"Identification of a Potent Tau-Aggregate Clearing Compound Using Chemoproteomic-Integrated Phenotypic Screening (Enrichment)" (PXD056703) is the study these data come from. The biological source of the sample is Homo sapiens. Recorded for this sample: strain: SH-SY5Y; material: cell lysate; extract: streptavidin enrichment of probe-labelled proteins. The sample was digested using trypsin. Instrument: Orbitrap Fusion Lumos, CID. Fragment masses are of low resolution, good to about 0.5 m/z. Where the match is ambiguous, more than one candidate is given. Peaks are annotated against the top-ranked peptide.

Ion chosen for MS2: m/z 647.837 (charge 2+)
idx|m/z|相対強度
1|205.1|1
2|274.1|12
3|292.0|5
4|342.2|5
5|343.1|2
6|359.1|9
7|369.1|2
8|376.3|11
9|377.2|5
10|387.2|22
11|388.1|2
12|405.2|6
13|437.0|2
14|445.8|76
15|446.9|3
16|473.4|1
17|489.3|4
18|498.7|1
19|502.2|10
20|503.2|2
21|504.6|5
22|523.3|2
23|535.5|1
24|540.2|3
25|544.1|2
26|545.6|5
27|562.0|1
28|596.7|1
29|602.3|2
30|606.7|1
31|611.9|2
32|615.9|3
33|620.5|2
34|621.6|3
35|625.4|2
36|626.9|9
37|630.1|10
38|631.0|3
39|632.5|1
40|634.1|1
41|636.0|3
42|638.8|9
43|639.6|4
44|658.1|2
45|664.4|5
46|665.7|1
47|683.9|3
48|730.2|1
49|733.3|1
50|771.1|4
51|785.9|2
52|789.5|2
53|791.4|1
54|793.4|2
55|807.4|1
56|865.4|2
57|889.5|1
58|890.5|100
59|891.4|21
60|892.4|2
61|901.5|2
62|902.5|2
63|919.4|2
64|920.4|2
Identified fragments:
  890.5 y5
  445.8 y5(2+)
  387.2 b4-H2O
  891.4 y5 isotope
  274.1 b3-H2O
  376.3 y1
  502.2 b5
  638.8 precursor-H2O(2+)
  405.2 b4
  664.4 y3
  292.0 b3
  388.1 b4-H2O isotope
  901.5 b8-H2O
  919.4 b8
  503.2 b5 isotope
Interpretation: GFSIPEC[Carbamidomethyl]QK[TMT6plex]
Match probability: 99%
From protein: Citrate synthase, mitochondrial (CS, O75390) | Residues: 95-103 | Organism: Homo sapiens